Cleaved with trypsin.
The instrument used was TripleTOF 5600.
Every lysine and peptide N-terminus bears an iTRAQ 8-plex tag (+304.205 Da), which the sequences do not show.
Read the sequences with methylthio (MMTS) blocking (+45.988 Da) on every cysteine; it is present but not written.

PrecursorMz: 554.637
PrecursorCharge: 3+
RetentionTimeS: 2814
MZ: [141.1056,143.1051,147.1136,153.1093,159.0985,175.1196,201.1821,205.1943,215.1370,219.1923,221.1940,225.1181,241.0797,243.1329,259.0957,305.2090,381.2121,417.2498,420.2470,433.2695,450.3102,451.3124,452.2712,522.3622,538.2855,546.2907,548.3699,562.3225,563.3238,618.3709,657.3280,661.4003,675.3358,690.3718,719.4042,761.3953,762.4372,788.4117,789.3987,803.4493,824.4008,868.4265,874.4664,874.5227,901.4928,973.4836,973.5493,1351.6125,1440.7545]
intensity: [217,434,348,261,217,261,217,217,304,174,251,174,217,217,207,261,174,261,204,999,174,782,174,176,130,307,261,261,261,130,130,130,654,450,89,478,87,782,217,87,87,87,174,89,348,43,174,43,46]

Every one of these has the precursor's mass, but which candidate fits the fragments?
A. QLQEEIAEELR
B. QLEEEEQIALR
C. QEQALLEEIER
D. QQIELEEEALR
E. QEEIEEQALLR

C, namely QEQALLEEIER. Count of matched b and y ions: 5 for A, 2 for B, 10 for C, 3 for D and 3 for E.

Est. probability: 99%
Labelled peaks: y1 at 175.1196, y3 at 417.2498, y4 at 546.2907, y5 at 675.3358, y6 at 788.4117, y7 at 901.4928, b1 at 433.2695, b2 at 562.3225, b3 at 690.3718, b4 at 761.3953, y5-H2O at 657.3280